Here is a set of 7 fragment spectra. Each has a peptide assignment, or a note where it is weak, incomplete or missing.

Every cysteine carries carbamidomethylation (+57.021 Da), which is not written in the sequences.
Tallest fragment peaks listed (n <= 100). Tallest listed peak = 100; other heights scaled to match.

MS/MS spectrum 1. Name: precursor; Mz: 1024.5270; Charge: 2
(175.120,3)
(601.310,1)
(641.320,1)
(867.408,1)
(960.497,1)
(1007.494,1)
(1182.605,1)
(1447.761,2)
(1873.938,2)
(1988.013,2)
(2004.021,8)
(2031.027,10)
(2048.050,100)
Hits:
1. TATGGGRPQVAGKPETPMHR (prob. 0.60)
Peak assignments: 175.120 [y1+]; 601.310 [b7+]; 641.320 [y5+]; 867.408 [y7+]; 1447.761 [y13+]; 1873.938 [b19+]; 2048.050 [p+]

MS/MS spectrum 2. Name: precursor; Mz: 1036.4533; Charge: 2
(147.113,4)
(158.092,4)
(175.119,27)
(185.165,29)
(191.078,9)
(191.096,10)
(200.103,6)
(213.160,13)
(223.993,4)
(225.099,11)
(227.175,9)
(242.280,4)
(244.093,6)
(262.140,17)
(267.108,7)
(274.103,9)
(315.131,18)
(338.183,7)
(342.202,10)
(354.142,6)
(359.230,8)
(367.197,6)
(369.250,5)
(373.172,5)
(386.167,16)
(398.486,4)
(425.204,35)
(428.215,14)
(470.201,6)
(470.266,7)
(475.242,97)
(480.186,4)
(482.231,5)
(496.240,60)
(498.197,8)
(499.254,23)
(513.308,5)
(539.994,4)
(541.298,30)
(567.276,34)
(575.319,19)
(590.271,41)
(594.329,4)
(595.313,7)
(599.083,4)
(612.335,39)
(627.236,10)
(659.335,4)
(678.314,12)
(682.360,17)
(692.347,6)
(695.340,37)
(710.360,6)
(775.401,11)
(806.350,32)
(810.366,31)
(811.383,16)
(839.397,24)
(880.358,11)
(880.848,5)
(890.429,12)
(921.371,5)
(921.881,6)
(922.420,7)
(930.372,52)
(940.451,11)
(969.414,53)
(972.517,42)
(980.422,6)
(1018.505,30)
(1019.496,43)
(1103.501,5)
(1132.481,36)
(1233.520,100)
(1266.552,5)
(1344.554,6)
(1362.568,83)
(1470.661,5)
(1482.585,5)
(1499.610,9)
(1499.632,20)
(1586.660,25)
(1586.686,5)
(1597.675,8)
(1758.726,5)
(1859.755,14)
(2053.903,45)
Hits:
1. IVTGDSHETYYTDDHYR (prob. 0.99)
Mods: none
Theoretical neutral mass: 2070.8919 Da
Bonds covered: 13 of 16
Peak assignments: 158.092 [y1-NH3+]; 175.119 [y1+]; 185.165 [a2+]; 213.160 [b2+]; 225.099 [int SH]; 267.108 [int HE]; 274.103 [int TGD]; 338.183 [y2+]; 354.142 [int SHE]; 373.172 [int VTGD]; 475.242 [y3+]; 590.271 [y4+]; 692.347 [b7-H2O+]; 710.360 [b7+]; 806.350 [y6+]; 839.397 [b8+]; 921.371 [y15-H2O++]; 921.881 [y15-NH3++]; 922.420 [b9-H2O+]; 930.372 [y15++]; 940.451 [b9+]; 969.414 [y7+]; 1103.501 [b10+]; 1132.481 [y8+]; 1233.520 [y9+]; 1266.552 [b11+]; 1344.554 [y10-H2O+]; 1362.568 [y10+]; 1482.585 [y11-NH3+]; 1499.610 [y11+]; 1586.660 [y12+]; 1597.675 [b14+]; 1758.726 [y14+]; 1859.755 [y15+]

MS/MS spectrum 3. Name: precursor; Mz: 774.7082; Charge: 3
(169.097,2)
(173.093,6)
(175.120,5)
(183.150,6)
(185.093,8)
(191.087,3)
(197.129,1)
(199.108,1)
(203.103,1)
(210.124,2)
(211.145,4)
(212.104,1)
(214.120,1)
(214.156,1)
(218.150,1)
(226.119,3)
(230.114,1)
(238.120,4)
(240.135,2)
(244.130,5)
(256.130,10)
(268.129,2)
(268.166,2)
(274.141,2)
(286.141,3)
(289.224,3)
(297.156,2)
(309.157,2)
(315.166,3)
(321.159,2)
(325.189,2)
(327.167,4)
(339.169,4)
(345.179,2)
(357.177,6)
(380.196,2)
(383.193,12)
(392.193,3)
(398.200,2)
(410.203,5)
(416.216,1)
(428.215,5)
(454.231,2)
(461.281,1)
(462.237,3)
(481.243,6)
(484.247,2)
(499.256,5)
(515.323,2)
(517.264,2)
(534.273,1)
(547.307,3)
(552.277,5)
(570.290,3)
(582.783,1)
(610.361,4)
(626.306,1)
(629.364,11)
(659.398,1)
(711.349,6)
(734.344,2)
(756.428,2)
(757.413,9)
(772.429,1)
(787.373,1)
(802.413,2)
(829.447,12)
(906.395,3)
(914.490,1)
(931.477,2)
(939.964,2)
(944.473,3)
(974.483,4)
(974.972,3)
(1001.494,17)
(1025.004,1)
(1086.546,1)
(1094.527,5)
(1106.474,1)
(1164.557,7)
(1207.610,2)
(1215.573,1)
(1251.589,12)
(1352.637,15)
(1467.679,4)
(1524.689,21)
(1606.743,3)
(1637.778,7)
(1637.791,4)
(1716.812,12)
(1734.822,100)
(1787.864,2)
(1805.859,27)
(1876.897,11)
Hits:
1. ATTAATEARRAANEATSAAM(ox)NAR (prob. 0.90)
Mods: oxidation on M20
Theoretical neutral mass: 2321.1142 Da
Bonds covered: 6 of 22
Peak assignments: 173.093 [b2+]; 175.120 [y1+]; 256.130 [b3-H2O+]; 274.141 [b3+]; 327.167 [b4-H2O+]; 345.179 [b4+]; 416.216 [b5+]; 499.256 [b6-H2O+]; 517.264 [b6+]; 1025.004 [y20++]; 1787.864 [y17-H2O+]; 1805.859 [y17+]

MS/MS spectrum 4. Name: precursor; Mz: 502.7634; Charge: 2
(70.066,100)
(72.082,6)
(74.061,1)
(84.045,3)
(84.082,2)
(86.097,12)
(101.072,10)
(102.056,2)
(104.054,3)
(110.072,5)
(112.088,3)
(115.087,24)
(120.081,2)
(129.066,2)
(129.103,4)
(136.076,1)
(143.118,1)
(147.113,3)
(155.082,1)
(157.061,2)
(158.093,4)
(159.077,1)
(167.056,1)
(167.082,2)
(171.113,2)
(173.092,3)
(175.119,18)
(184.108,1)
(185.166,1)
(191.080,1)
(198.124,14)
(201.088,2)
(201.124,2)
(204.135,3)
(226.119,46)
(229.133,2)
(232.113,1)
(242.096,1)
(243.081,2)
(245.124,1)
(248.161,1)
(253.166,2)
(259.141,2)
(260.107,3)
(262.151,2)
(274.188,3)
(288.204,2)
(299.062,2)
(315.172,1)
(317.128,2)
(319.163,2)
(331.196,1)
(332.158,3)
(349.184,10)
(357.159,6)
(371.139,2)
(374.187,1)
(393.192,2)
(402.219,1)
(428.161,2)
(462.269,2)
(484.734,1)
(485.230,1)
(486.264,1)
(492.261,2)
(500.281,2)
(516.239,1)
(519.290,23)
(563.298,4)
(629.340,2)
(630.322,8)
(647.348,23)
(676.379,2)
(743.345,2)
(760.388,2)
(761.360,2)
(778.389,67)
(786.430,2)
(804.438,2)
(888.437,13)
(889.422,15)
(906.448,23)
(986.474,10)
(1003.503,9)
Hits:
1. AEQLAVSMR (prob. 0.90)
Mods: none
Theoretical neutral mass: 1003.5121 Da
Bonds covered: 6 of 8
Peak assignments: 72.082 [imm(V)]; 84.045 [imm(E-H2O)]; 86.097 [imm(L/I)]; 101.072 [imm(Q)]; 102.056 [imm(E)]; 104.054 [imm(M)]; 112.088 [imm(R-NH3)]; 158.093 [y1-NH3+]; 173.092 [a2+]; 175.119 [y1+]; 201.088 [b2+]; 393.192 [y3+]; 492.261 [y4+]; 563.298 [y5+]; 676.379 [y6+]; 786.430 [y7-H2O+]; 804.438 [y7+]

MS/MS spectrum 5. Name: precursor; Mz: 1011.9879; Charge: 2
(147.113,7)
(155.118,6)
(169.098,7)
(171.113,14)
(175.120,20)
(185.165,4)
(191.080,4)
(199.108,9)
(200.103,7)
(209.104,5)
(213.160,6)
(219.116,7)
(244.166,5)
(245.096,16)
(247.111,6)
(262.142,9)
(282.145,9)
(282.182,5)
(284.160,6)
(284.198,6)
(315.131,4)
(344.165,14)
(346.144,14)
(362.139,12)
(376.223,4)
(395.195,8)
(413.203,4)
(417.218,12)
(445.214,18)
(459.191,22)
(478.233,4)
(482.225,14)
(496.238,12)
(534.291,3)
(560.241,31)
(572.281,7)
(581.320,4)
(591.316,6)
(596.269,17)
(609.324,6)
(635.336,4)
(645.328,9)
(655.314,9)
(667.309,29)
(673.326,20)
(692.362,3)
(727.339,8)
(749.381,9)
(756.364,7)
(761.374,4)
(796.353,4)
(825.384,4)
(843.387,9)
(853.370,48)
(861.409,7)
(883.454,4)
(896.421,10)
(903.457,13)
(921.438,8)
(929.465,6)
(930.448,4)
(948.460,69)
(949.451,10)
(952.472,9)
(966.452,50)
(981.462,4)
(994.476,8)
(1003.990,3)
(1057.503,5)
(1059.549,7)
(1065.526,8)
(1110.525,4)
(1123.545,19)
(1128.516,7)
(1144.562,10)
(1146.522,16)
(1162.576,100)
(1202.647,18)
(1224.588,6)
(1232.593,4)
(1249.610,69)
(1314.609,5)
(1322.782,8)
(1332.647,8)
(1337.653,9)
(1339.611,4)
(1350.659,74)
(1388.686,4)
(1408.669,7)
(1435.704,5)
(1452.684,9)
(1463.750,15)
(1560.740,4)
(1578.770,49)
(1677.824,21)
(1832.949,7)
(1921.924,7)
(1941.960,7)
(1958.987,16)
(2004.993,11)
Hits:
1. TPM(ox)VDLTSPVLGEANGYDK (prob. 0.99)
Mods: oxidation on M3
Theoretical neutral mass: 2021.9616 Da
Bonds covered: 17 of 18
Peak assignments: 147.113 [y1+]; 171.113 [a2+]; 185.165 [int VL-CO]; 199.108 [b2+]; 213.160 [int VL]; 219.116 [int M(ox)V-CO]; 245.096 [int PM(ox)]; 247.111 [int M(ox)V]; 262.142 [y2+]; 282.145 [b3-CH4SO+]; 284.160 [int SPV]; 315.131 [int EAN]; 344.165 [int PM(ox)V]; 346.144 [b3+]; 362.139 [int M(ox)VD]; 417.218 [a4+]; 445.214 [b4+]; 459.191 [int PM(ox)VD]; 482.225 [y4+]; 496.238 [b5-CH4SO+]; 560.241 [b5+]; 572.281 [int PM(ox)VDL]; 596.269 [y5+]; 609.324 [b6-CH4SO+]; 645.328 [a6+]; 655.314 [b6-H2O+]; 667.309 [y6+]; 673.326 [b6+]; 756.364 [b7-H2O+]; 796.353 [y7+]; 843.387 [b8-H2O+]; 853.370 [y8+]; 861.409 [b8+]; 952.472 [y18-H2O++]; 966.452 [y9+]; 1065.526 [y10+]; 1144.562 [y11-H2O+]; 1162.576 [y11+]; 1232.593 [y12-NH3+]; 1249.610 [y12+]; 1332.647 [y13-H2O+]; 1350.659 [y13+]; 1463.750 [y14+]; 1560.740 [y15-H2O+]; 1578.770 [y15+]; 1677.824 [y16+]; 1921.924 [y18+]

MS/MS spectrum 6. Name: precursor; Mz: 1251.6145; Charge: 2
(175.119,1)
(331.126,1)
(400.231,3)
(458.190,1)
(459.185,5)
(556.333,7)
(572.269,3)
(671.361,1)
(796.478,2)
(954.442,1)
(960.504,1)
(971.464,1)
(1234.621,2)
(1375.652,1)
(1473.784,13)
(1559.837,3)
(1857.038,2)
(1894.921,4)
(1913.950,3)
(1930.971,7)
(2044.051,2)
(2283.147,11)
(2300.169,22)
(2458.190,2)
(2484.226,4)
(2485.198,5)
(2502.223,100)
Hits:
1. SDQQIPTSGDIYLIGGGEDRPQR (prob. 0.90)
Mods: none
Theoretical neutral mass: 2501.2146 Da
Bonds covered: 10 of 22
Peak assignments: 175.119 [y1+]; 331.126 [b3+]; 400.231 [y3+]; 458.190 [int PTSGD]; 459.185 [b4+]; 556.333 [y4+]; 572.269 [b5+]; 671.361 [y5+]; 954.442 [y9-NH3+]; 971.464 [y9+]; 1473.784 [y13+]; 1913.950 [y18-NH3+]; 1930.971 [y18+]; 2044.051 [y19+]; 2283.147 [y21-NH3+]; 2300.169 [y21+]; 2502.223 [p+]

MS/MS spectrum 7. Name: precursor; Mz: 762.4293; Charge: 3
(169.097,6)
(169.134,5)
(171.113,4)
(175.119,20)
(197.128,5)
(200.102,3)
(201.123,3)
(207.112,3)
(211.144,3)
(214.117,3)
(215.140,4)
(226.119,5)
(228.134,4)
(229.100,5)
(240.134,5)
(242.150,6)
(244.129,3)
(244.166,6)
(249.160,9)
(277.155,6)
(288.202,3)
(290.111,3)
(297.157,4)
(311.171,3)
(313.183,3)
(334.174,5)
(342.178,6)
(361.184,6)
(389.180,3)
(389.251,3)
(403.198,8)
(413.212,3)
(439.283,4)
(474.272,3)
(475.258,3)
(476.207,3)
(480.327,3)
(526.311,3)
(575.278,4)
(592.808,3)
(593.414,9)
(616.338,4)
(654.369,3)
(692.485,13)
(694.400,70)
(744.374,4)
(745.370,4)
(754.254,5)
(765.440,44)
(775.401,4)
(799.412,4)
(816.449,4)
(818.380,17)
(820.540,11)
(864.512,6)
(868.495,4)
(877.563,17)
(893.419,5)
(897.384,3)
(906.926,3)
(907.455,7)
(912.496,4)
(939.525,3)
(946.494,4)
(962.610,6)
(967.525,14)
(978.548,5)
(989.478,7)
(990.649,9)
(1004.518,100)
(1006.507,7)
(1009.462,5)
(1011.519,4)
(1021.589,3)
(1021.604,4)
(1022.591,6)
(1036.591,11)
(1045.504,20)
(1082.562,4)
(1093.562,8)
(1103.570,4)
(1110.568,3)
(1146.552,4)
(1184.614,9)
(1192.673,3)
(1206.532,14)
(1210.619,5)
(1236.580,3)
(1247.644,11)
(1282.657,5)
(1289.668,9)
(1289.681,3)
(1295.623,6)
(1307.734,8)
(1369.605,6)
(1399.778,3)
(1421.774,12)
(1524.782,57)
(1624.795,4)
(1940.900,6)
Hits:
1. RPLLLVQGLSDDNVAPAHTLR (prob. 0.99)
Mods: none
Theoretical neutral mass: 2284.2652 Da
Bonds covered: 14 of 20
Peak assignments: 175.119 [y1+]; 240.134 [int APA]; 288.202 [y2+]; 389.251 [y3+]; 439.283 [b8++]; 480.327 [b4+]; 526.311 [y4+]; 593.414 [b5+]; 654.369 [b12++]; 692.485 [b6+]; 694.400 [y6+]; 765.440 [y7+]; 820.540 [b7+]; 864.512 [y8+]; 877.563 [b8+]; 978.548 [y9+]; 990.649 [b9+]; 1295.623 [y12+]; 1307.734 [b12+]; 1421.774 [b13+]

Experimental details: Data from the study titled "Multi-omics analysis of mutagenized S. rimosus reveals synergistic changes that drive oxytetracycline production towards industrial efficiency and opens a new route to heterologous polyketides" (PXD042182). Sample species: Streptomyces rimosus subsp. rimosus. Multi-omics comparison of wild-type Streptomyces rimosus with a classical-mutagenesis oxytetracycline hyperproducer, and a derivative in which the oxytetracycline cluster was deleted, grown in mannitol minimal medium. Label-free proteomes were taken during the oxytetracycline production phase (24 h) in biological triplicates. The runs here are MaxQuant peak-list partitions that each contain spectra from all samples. The enzyme used for digestion was trypsin. Mass spectrometer used: Q Exactive HF. Processing: isotope clusters collapsed and converted to charge 1; other peaks left as measured.